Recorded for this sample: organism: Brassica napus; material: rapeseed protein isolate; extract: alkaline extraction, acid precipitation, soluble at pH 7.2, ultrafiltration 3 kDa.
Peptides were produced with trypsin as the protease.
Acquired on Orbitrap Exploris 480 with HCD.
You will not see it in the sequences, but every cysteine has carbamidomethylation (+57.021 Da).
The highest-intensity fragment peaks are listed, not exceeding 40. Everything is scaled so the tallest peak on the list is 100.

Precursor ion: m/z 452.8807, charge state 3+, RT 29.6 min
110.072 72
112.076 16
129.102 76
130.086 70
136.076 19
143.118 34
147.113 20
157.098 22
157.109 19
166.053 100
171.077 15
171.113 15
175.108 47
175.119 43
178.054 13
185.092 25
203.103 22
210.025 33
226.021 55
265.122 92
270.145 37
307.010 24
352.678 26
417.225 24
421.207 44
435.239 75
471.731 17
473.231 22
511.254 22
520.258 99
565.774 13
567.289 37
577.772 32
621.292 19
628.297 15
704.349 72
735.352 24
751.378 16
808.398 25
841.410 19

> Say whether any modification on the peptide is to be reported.
Negative.

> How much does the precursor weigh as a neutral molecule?
1355.620 Da, calculated as (m/z − 1.00728) × 3.

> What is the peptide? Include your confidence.
1. TTDPTHHTYQR (0.99)

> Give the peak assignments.
y1 at 175.119 | y4 at 567.289 | y5 at 704.349 | y5^2+ at 352.678 | y6 at 841.410 | y6^2+ at 421.207 | y7^2+ at 471.731 | y8^2+ at 520.258 | y9^2+ at 577.772 | y10^2+ at 628.297 | b2 at 203.103 | y1-18 at 157.109 | y8-18^2+ at 511.254 | b2-18 at 185.092 | a2 at 175.108 | imm H at 110.072 | imm Y at 136.076